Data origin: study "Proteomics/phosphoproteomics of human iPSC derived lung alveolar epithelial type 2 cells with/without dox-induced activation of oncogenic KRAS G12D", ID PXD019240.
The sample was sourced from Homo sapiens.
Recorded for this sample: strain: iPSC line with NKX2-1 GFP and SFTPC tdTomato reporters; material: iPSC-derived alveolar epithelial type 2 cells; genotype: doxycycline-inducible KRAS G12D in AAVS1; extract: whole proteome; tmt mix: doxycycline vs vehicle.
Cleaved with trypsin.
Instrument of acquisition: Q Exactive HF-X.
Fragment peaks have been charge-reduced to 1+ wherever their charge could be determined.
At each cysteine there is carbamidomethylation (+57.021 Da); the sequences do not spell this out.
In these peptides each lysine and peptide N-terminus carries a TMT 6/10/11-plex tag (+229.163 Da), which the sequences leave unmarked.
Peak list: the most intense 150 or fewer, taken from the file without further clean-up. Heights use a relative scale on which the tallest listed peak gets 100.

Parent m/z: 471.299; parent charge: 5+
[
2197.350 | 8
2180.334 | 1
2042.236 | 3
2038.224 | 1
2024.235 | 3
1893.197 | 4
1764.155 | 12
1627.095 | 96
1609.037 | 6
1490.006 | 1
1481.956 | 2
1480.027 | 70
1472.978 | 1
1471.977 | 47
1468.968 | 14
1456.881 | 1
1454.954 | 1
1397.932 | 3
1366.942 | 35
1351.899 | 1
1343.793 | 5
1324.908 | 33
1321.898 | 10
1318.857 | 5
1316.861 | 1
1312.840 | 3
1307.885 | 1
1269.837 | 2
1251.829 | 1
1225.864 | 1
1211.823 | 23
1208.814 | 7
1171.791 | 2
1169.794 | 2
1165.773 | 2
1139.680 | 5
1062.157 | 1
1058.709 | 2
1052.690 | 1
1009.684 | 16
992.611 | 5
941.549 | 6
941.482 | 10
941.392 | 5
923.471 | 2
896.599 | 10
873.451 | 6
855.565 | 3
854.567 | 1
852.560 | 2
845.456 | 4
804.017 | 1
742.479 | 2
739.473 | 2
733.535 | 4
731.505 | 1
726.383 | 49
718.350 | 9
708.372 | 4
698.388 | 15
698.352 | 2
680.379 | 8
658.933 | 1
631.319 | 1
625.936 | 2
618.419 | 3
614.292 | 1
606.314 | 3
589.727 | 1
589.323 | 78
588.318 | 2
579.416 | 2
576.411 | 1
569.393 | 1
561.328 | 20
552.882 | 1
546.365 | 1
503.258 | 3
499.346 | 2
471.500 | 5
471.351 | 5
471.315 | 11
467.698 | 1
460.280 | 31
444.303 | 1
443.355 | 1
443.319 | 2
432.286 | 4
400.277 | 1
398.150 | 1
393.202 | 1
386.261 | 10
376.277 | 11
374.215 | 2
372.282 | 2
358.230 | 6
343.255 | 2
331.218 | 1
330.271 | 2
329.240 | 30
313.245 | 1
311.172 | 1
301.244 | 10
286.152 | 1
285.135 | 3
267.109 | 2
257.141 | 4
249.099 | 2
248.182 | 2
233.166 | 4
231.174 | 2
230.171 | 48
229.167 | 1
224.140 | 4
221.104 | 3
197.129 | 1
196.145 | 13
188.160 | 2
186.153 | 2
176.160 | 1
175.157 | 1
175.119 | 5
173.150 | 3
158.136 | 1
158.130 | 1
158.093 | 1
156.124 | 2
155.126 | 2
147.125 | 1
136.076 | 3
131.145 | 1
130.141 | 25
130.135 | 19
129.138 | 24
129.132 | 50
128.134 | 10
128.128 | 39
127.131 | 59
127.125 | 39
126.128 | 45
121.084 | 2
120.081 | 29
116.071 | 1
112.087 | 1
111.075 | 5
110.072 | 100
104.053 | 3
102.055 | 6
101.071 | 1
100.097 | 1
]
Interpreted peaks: {"110.072": "immonium H", "1627.095": "y7+", "589.323": "b3+", "1480.027": "y6+", "127.131": "reporter ion", "129.132": "reporter ion", "726.383": "b4+", "230.171": "intact tag", "126.128": "reporter ion", "128.128": "reporter ion", "127.125": "reporter ion", "1366.942": "y5+", "460.280": "b2+", "329.240": "b1+", "120.081": "immonium F", "130.141": "reporter ion", "129.138": "reporter ion", "561.328": "a3+", "130.135": "reporter ion", "1009.684": "y4+", "698.388": "a4+", "1764.155": "y8+", "376.277": "y1+", "128.134": "reporter ion", "896.599": "y3+", "301.244": "a1+", "102.055": "immonium E", "873.451": "b5+", "471.351": "internal IK", "111.075": "immonium H isotope", "1343.793": "b7+", "733.535": "y2+", "257.141": "internal HF-CO", "432.286": "a2+", "708.372": "b4-H2O+", "845.456": "a5+", "1893.197": "y9+", "104.053": "immonium M", "285.135": "internal HF", "618.419": "internal FIK", "2024.235": "y10+", "136.076": "immonium Y", "267.109": "internal EH", "231.174": "intact tag isotope", "121.084": "immonium F isotope", "249.099": "internal EH-H2O", "443.355": "internal IK-CO", "1456.881": "b8+", "398.150": "internal MEH", "731.505": "internal FIKL", "131.145": "reporter ion", "467.698": "precursor-H2O^5"}
Possible peptides:
  VMEHFIKLYKK (high, 99%)
Modifications: only the fixed ones | Share of listed intensity explained: 74% | Bonds covered: 10 of 10 | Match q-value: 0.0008 | Protein: Endoplasmic reticulum chaperone BiP (HSPA5, P11021) | Observed mass: 2351.459 Da